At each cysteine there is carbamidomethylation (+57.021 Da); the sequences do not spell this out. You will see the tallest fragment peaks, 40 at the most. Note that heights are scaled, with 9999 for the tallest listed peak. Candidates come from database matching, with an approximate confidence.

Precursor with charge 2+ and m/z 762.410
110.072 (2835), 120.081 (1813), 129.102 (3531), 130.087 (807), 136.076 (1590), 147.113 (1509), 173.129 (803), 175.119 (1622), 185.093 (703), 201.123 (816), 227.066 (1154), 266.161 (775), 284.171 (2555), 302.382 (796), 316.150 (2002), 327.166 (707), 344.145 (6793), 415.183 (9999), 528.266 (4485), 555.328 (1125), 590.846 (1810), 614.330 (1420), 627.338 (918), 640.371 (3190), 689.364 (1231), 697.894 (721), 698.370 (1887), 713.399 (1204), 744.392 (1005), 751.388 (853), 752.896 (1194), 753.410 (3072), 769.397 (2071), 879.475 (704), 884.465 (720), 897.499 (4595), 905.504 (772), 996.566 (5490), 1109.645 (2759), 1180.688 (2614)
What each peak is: 147.113 = y1 +K, 284.171 = y2 +H, 769.397 = y6, 897.499 = y7 +K, 996.566 = y8 +V, 1109.645 = y9 +I, 555.328 = y9++, 1180.688 = y10 +A, 590.846 = y10++, 640.371 = y11++ +V, 697.894 = y12++ +D, 344.145 = b3 +[+42.0106]-SDV, 415.183 = b4 +A, 528.266 = b5 +I, 627.338 = b6 +V, 884.465 = b8 +KE, 689.364 = b12++, 129.102 = y1-H2O, 130.087 = y1-NH3, 266.161 = y2-H2O, 751.388 = y6-H2O, 879.475 = y7-H2O, 227.066 = b2-H2O, 316.150 = a3, 753.410 = p-H2O++, 110.072 = imm H
Peptide candidates:
1. [+42.0106]-SDVAIVKEGWLHK [90%]
Molecular formula: C70H110N18O20; Intensity explained: 81%; Protein match: RAC-alpha serine/threonine-protein kinase (AKT1, P31749); Residues: 2-14; Measured neutral mass: 1522.805 Da

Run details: The biological material was derived from Homo sapiens. Sample details: material: cultured breast cancer cells. Protein digestion was performed with trypsin. Fragmentation type: HCD.